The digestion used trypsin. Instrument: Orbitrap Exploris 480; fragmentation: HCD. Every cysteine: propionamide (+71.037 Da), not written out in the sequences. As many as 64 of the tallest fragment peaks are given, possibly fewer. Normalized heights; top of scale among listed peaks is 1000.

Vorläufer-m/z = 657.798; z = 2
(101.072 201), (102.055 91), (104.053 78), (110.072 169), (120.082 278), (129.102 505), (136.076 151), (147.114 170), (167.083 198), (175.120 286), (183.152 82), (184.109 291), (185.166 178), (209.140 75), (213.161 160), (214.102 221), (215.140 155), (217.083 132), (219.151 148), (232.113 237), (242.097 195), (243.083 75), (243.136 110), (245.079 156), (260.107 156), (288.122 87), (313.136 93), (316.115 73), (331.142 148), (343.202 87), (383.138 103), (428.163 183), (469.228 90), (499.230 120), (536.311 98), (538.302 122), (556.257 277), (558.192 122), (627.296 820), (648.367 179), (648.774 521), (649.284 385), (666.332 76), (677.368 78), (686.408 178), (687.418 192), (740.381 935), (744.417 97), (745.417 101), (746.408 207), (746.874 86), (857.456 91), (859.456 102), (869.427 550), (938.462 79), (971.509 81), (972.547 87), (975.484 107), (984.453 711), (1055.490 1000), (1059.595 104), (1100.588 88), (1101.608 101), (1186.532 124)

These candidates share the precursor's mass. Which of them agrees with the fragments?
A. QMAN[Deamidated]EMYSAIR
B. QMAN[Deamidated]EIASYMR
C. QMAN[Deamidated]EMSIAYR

(B)
b and y ions that find a matching peak: 8 for A, 11 for B and 8 for C.

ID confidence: almost certain
Peak annotations:
m/z 1055.490: y_9
m/z 740.381: y_6
m/z 627.296: y_5
m/z 984.453: y_8
m/z 869.427: y_7
m/z 649.284: prec-NH3++
m/z 175.120: y_1
m/z 556.257: y_4
m/z 232.113: a_2
m/z 101.072: a_1
m/z 242.097: b_2-H2O
m/z 428.163: b_4-H2O
m/z 245.079: internal-N[Deamidated]E
m/z 260.107: b_2
m/z 215.140: internal-EI-CO
m/z 136.076: immonium Y
m/z 331.142: b_3
m/z 217.083: internal-N[Deamidated]E-CO
m/z 1186.532: y_10
m/z 558.192: b_5-NH3
m/z 243.136: internal-EI
m/z 313.136: b_3-H2O
m/z 102.055: immonium E
m/z 469.228: y_3
m/z 104.053: immonium M
m/z 243.083: b_2-NH3
m/z 316.115: internal-AN[Deamidated]E